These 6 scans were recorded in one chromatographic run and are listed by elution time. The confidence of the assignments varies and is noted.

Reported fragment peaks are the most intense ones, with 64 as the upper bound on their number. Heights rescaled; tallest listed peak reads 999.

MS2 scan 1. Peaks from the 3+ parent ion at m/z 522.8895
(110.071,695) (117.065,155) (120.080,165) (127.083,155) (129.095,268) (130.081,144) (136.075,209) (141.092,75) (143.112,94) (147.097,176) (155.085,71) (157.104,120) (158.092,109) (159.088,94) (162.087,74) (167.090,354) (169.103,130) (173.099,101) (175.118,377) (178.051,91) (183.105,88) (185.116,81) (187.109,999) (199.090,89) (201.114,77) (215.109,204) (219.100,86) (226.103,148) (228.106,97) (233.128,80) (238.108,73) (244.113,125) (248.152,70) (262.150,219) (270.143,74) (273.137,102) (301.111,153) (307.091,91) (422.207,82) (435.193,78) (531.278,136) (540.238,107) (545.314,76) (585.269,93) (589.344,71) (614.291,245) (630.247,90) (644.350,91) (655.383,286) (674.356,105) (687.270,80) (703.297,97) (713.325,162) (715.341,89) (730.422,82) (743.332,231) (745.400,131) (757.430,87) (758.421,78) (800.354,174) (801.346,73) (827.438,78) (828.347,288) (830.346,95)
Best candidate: HYE(cam)AEHEFYER
Estimated confidence: doubtful, 10%
Runners-up: (cam)-HYEAEHEFYER (doubtful, 5%); HYEAEHE(cam)FYER (doubtful, 5%); HYEAE(cam)HEFYER (doubtful, 5%)
Fragment matches under the best match:
(110.071,695)(immonium H) (117.065,155)(unassigned) (120.080,165)(immonium F) (127.083,155)(unassigned) (129.095,268)(unassigned) (130.081,144)(unassigned) (136.075,209)(immonium Y) (141.092,75)(unassigned) (143.112,94)(unassigned) (147.097,176)(unassigned) (155.085,71)(unassigned) (157.104,120)(unassigned) (158.092,109)(y1-17) (159.088,94)(unassigned) (162.087,74)(unassigned) (167.090,354)(unassigned) (169.103,130)(unassigned) (173.099,101)(unassigned) (175.118,377)(y1) (178.051,91)(unassigned) (183.105,88)(unassigned) (185.116,81)(unassigned) (187.109,999)(unassigned) (199.090,89)(unassigned) (201.114,77)(unassigned) (215.109,204)(unassigned) (219.100,86)(unassigned) (226.103,148)(unassigned) (228.106,97)(unassigned) (233.128,80)(unassigned) (238.108,73)(unassigned) (244.113,125)(unassigned) (248.152,70)(unassigned) (262.150,219)(unassigned) (270.143,74)(unassigned) (273.137,102)(a2) (301.111,153)(unassigned) (307.091,91)(unassigned) (422.207,82)(unassigned) (435.193,78)(unassigned) (531.278,136)(unassigned) (540.238,107)(unassigned) (545.314,76)(unassigned) (585.269,93)(unassigned) (589.344,71)(unassigned) (614.291,245)(y4) (630.247,90)(unassigned) (644.350,91)(unassigned) (655.383,286)(unassigned) (674.356,105)(unassigned) (687.270,80)(b5) (703.297,97)(unassigned) (713.325,162)(unassigned) (715.341,89)(unassigned) (730.422,82)(unassigned) (743.332,231)(y5) (745.400,131)(unassigned) (757.430,87)(unassigned) (758.421,78)(unassigned) (800.354,174)(unassigned) (801.346,73)(unassigned) (827.438,78)(unassigned) (828.347,288)(unassigned) (830.346,95)(unassigned)

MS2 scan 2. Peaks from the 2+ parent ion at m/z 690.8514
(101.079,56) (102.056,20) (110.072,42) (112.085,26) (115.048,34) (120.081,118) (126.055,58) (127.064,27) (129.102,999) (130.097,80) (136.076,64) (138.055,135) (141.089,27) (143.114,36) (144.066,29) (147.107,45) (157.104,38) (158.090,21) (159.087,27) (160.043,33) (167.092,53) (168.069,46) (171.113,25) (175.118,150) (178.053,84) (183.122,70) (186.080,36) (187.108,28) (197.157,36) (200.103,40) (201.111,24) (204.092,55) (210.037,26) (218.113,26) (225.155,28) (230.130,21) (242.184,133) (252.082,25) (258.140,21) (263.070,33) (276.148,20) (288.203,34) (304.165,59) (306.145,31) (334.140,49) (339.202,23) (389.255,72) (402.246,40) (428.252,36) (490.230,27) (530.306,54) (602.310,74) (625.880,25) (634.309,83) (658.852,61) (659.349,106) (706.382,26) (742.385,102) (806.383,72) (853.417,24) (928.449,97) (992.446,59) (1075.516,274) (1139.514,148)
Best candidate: IKFE(cam)M(ox)EQNLR
Estimated confidence: leaning, 75%
Fragment matches:
(101.079,56)(unassigned) (102.056,20)(immonium E) (110.072,42)(unassigned) (112.085,26)(unassigned) (115.048,34)(unassigned) (120.081,118)(immonium F) (126.055,58)(unassigned) (127.064,27)(unassigned) (129.102,999)(unassigned) (130.097,80)(unassigned) (136.076,64)(unassigned) (138.055,135)(unassigned) (141.089,27)(unassigned) (143.114,36)(unassigned) (144.066,29)(unassigned) (147.107,45)(unassigned) (157.104,38)(unassigned) (158.090,21)(y1-17) (159.087,27)(unassigned) (160.043,33)(unassigned) (167.092,53)(unassigned) (168.069,46)(unassigned) (171.113,25)(unassigned) (175.118,150)(y1) (178.053,84)(unassigned) (183.122,70)(unassigned) (186.080,36)(unassigned) (187.108,28)(unassigned) (197.157,36)(unassigned) (200.103,40)(unassigned) (201.111,24)(unassigned) (204.092,55)(unassigned) (210.037,26)(unassigned) (218.113,26)(unassigned) (225.155,28)(unassigned) (230.130,21)(unassigned) (242.184,133)(b2) (252.082,25)(unassigned) (258.140,21)(unassigned) (263.070,33)(unassigned) (276.148,20)(unassigned) (288.203,34)(y2) (304.165,59)(unassigned) (306.145,31)(unassigned) (334.140,49)(unassigned) (339.202,23)(unassigned) (389.255,72)(b3) (402.246,40)(y3) (428.252,36)(unassigned) (490.230,27)(b7(2+)) (530.306,54)(y4) (602.310,74)(y9-64(2+)) (625.880,25)(unassigned) (634.309,83)(y9(2+)) (658.852,61)(parent-64(2+)) (659.349,106)(y5) (706.382,26)(unassigned) (742.385,102)(y6-64) (806.383,72)(y6) (853.417,24)(unassigned) (928.449,97)(y7-64) (992.446,59)(y7) (1075.516,274)(y8-64) (1139.514,148)(y8)

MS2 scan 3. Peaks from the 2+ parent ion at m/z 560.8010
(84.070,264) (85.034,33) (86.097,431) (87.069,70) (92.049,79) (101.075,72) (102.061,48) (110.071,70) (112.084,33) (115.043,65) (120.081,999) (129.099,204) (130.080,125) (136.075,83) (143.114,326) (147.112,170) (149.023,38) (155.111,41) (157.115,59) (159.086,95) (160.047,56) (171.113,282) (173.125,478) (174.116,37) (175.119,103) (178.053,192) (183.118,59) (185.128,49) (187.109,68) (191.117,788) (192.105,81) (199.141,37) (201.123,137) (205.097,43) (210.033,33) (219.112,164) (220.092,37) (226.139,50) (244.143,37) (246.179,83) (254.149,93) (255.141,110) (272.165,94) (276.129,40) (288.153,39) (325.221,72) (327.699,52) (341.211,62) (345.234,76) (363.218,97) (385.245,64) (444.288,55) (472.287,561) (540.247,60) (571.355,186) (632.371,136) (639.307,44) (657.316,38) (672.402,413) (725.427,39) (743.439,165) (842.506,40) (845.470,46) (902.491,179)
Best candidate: AFGGGTE(cam)VVVK
Estimated confidence: doubtful, 30%
Fragment matches:
(84.070,264)(unassigned) (85.034,33)(unassigned) (86.097,431)(unassigned) (87.069,70)(unassigned) (92.049,79)(unassigned) (101.075,72)(unassigned) (102.061,48)(unassigned) (110.071,70)(unassigned) (112.084,33)(unassigned) (115.043,65)(unassigned) (120.081,999)(immonium F) (129.099,204)(unassigned) (130.080,125)(unassigned) (136.075,83)(unassigned) (143.114,326)(unassigned) (147.112,170)(y1) (149.023,38)(unassigned) (155.111,41)(unassigned) (157.115,59)(unassigned) (159.086,95)(unassigned) (160.047,56)(unassigned) (171.113,282)(unassigned) (173.125,478)(unassigned) (174.116,37)(unassigned) (175.119,103)(unassigned) (178.053,192)(unassigned) (183.118,59)(unassigned) (185.128,49)(unassigned) (187.109,68)(unassigned) (191.117,788)(a2) (192.105,81)(unassigned) (199.141,37)(unassigned) (201.123,137)(unassigned) (205.097,43)(unassigned) (210.033,33)(unassigned) (219.112,164)(b2) (220.092,37)(unassigned) (226.139,50)(unassigned) (244.143,37)(unassigned) (246.179,83)(y2) (254.149,93)(unassigned) (255.141,110)(unassigned) (272.165,94)(unassigned) (276.129,40)(unassigned) (288.153,39)(unassigned) (325.221,72)(unassigned) (327.699,52)(unassigned) (341.211,62)(unassigned) (345.234,76)(unassigned) (363.218,97)(unassigned) (385.245,64)(unassigned) (444.288,55)(unassigned) (472.287,561)(unassigned) (540.247,60)(unassigned) (571.355,186)(unassigned) (632.371,136)(unassigned) (639.307,44)(unassigned) (657.316,38)(unassigned) (672.402,413)(unassigned) (725.427,39)(unassigned) (743.439,165)(unassigned) (842.506,40)(unassigned) (845.470,46)(y8) (902.491,179)(y9)

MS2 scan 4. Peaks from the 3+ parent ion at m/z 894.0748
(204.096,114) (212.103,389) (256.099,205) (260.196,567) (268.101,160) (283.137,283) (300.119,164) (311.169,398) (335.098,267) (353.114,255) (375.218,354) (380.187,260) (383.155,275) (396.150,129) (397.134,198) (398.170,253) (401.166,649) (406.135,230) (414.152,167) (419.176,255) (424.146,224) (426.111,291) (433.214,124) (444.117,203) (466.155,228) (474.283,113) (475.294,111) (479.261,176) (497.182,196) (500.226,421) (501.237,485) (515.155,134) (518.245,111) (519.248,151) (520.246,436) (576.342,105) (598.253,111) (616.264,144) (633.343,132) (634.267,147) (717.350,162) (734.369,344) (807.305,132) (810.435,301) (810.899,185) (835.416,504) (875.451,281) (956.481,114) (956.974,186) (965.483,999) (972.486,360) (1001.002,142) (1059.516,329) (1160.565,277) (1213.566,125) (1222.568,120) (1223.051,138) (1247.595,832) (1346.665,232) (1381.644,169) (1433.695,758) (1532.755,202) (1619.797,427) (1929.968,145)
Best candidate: M(ox)SGEC(cam)APNVWVSVSTSHTTISGGGSR
Estimated confidence: tentative, 40%
Fragment matches:
(204.096,114)(unassigned) (212.103,389)(unassigned) (256.099,205)(unassigned) (260.196,567)(unassigned) (268.101,160)(unassigned) (283.137,283)(APN internal) (300.119,164)(unassigned) (311.169,398)(PNV internal) (335.098,267)(unassigned) (353.114,255)(unassigned) (375.218,354)(unassigned) (380.187,260)(unassigned) (383.155,275)(unassigned) (396.150,129)(unassigned) (397.134,198)(unassigned) (398.170,253)(unassigned) (401.166,649)(unassigned) (406.135,230)(unassigned) (414.152,167)(unassigned) (419.176,255)(unassigned) (424.146,224)(unassigned) (426.111,291)(unassigned) (433.214,124)(y5) (444.117,203)(unassigned) (466.155,228)(unassigned) (474.283,113)(unassigned) (475.294,111)(unassigned) (479.261,176)(unassigned) (497.182,196)(unassigned) (500.226,421)(unassigned) (501.237,485)(unassigned) (515.155,134)(unassigned) (518.245,111)(unassigned) (519.248,151)(unassigned) (520.246,436)(y6) (576.342,105)(unassigned) (598.253,111)(unassigned) (616.264,144)(unassigned) (633.343,132)(unassigned) (634.267,147)(unassigned) (717.350,162)(y15(2+)) (734.369,344)(unassigned) (807.305,132)(unassigned) (810.435,301)(unassigned) (810.899,185)(unassigned) (835.416,504)(unassigned) (875.451,281)(unassigned) (956.481,114)(unassigned) (956.974,186)(unassigned) (965.483,999)(unassigned) (972.486,360)(y10) (1001.002,142)(unassigned) (1059.516,329)(y11) (1160.565,277)(y12) (1213.566,125)(unassigned) (1222.568,120)(unassigned) (1223.051,138)(unassigned) (1247.595,832)(y13) (1346.665,232)(y14) (1381.644,169)(unassigned) (1433.695,758)(y15) (1532.755,202)(y16) (1619.797,427)(unassigned) (1929.968,145)(unassigned)

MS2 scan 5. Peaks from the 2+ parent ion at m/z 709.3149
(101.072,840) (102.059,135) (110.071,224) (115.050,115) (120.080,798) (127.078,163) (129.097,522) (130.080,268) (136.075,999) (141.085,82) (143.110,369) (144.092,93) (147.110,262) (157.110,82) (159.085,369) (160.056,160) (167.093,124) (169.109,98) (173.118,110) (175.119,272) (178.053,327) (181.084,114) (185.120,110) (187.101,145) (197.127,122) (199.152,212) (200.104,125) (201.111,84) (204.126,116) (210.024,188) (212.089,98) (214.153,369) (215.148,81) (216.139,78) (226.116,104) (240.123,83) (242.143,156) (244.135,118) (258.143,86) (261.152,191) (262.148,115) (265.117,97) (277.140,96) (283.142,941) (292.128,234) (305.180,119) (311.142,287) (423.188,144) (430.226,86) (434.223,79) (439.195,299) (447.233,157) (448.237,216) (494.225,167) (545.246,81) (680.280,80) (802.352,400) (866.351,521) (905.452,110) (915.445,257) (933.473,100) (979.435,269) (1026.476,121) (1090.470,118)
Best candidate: FYQLGEE(cam)AM(ox)EK
Estimated confidence: leaning, 65%
Runners-up: FYQLGE(cam)EAM(ox)EK (doubtful, 10%)
Fragment matches under the best match:
(101.072,840)(immonium Q) (102.059,135)(unassigned) (110.071,224)(unassigned) (115.050,115)(unassigned) (120.080,798)(immonium F) (127.078,163)(unassigned) (129.097,522)(unassigned) (130.080,268)(unassigned) (136.075,999)(immonium Y) (141.085,82)(unassigned) (143.110,369)(unassigned) (144.092,93)(unassigned) (147.110,262)(y1) (157.110,82)(unassigned) (159.085,369)(unassigned) (160.056,160)(unassigned) (167.093,124)(unassigned) (169.109,98)(unassigned) (173.118,110)(unassigned) (175.119,272)(unassigned) (178.053,327)(unassigned) (181.084,114)(unassigned) (185.120,110)(unassigned) (187.101,145)(unassigned) (197.127,122)(unassigned) (199.152,212)(unassigned) (200.104,125)(unassigned) (201.111,84)(unassigned) (204.126,116)(unassigned) (210.024,188)(unassigned) (212.089,98)(unassigned) (214.153,369)(unassigned) (215.148,81)(unassigned) (216.139,78)(unassigned) (226.116,104)(unassigned) (240.123,83)(unassigned) (242.143,156)(unassigned) (244.135,118)(unassigned) (258.143,86)(y2-18) (261.152,191)(unassigned) (262.148,115)(unassigned) (265.117,97)(unassigned) (277.140,96)(unassigned) (283.142,941)(a2) (292.128,234)(unassigned) (305.180,119)(unassigned) (311.142,287)(unassigned) (423.188,144)(y3) (430.226,86)(y4-64) (434.223,79)(unassigned) (439.195,299)(b3) (447.233,157)(unassigned) (448.237,216)(unassigned) (494.225,167)(y4) (545.246,81)(y9-18(2+)) (680.280,80)(unassigned) (802.352,400)(y7-64) (866.351,521)(y7) (905.452,110)(unassigned) (915.445,257)(unassigned) (933.473,100)(unassigned) (979.435,269)(y8) (1026.476,121)(unassigned) (1090.470,118)(y9-17)

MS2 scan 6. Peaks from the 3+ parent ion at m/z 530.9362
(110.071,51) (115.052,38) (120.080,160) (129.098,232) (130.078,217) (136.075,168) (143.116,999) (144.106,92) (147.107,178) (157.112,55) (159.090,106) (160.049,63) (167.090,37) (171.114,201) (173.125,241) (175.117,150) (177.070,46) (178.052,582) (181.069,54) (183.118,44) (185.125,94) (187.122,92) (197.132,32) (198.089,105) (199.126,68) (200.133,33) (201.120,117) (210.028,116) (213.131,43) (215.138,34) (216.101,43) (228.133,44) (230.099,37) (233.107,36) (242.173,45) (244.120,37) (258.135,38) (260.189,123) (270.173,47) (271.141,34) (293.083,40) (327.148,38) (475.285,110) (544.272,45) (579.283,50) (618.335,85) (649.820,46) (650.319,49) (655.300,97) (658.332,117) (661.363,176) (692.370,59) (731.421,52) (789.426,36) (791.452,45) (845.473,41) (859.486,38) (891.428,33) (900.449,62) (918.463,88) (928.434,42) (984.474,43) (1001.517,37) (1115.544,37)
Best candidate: (cam)-GISLNMEQWSQLK
Estimated confidence: doubtful, 35%
Fragment matches:
(110.071,51)(unassigned) (115.052,38)(unassigned) (120.080,160)(unassigned) (129.098,232)(unassigned) (130.078,217)(unassigned) (136.075,168)(unassigned) (143.116,999)(unassigned) (144.106,92)(unassigned) (147.107,178)(unassigned) (157.112,55)(unassigned) (159.090,106)(immonium W) (160.049,63)(unassigned) (167.090,37)(unassigned) (171.114,201)(unassigned) (173.125,241)(unassigned) (175.117,150)(unassigned) (177.070,46)(unassigned) (178.052,582)(unassigned) (181.069,54)(unassigned) (183.118,44)(unassigned) (185.125,94)(unassigned) (187.122,92)(unassigned) (197.132,32)(unassigned) (198.089,105)(unassigned) (199.126,68)(unassigned) (200.133,33)(unassigned) (201.120,117)(unassigned) (210.028,116)(unassigned) (213.131,43)(unassigned) (215.138,34)(unassigned) (216.101,43)(unassigned) (228.133,44)(b2) (230.099,37)(unassigned) (233.107,36)(unassigned) (242.173,45)(unassigned) (244.120,37)(unassigned) (258.135,38)(unassigned) (260.189,123)(unassigned) (270.173,47)(unassigned) (271.141,34)(unassigned) (293.083,40)(unassigned) (327.148,38)(unassigned) (475.285,110)(y4) (544.272,45)(unassigned) (579.283,50)(unassigned) (618.335,85)(unassigned) (649.820,46)(unassigned) (650.319,49)(unassigned) (655.300,97)(unassigned) (658.332,117)(unassigned) (661.363,176)(y5) (692.370,59)(unassigned) (731.421,52)(unassigned) (789.426,36)(y6) (791.452,45)(unassigned) (845.473,41)(unassigned) (859.486,38)(unassigned) (891.428,33)(unassigned) (900.449,62)(y7-18) (918.463,88)(y7) (928.434,42)(unassigned) (984.474,43)(unassigned) (1001.517,37)(unassigned) (1115.544,37)(unassigned)

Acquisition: The material is from Mus musculus. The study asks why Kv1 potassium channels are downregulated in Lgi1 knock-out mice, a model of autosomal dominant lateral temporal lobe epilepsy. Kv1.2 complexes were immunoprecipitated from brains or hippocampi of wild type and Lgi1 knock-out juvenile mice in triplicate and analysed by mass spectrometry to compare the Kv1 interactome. Conditions of this sample: extract: anti-Kv1.2 immunoprecipitate (CHAPS-solubilised). Cleavage enzyme: trypsin. The instrument in this experiment was Q Exactive.